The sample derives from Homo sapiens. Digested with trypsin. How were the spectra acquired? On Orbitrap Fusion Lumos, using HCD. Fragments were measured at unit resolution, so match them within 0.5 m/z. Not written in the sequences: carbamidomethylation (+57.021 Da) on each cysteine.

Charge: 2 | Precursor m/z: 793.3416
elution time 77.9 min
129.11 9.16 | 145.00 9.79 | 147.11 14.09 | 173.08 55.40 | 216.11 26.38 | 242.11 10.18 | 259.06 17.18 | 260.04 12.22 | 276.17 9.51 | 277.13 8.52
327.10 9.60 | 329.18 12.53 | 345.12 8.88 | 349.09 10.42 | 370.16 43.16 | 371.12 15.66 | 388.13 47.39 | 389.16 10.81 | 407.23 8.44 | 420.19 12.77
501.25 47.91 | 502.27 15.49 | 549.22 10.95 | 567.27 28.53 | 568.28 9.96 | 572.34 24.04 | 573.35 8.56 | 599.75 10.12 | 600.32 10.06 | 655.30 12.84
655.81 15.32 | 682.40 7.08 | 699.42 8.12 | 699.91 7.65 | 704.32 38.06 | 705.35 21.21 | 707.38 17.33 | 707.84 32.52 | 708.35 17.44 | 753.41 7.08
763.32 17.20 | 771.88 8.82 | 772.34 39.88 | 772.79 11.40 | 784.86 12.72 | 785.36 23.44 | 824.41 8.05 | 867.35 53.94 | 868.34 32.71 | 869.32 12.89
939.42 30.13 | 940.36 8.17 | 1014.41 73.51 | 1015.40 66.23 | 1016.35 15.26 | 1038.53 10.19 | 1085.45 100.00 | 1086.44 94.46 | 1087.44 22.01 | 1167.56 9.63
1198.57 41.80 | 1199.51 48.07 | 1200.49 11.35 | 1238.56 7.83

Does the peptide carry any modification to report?
Yes, the peptide has carbamylation on the N-terminus.

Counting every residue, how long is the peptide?
Number of residues: 12.

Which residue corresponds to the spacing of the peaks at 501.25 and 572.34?
A residue mass of 71.04, that of alanine (A), matches the observed gap of 71.09.

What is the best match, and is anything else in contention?
(carb)-ESQLAFYHCMEK
Probability: 90%

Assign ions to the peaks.
1085.45 = y8 | 1014.41 = y7 | 173.08 = b1 | 867.35 = y6 | 501.25 = b4 | 388.13 = b3 | 370.16 = b3-18 | 1198.57 = y9 | 704.32 = y5 | 868.34 = y6 isotope | 567.27 = y4 | 572.34 = b5 | 705.35 = y5 isotope | 707.38 = y11(2+) | 259.06 = y2-17 | 502.27 = b4 isotope | 147.11 = y1 | 549.22 = y4-18 | 242.11 = b2-18 | 599.75 = y9(2+) | 568.28 = y4 isotope | 145.00 = a1 | 276.17 = y2 | 129.11 = y1-18 | 573.35 = b5 isotope | 407.23 = y3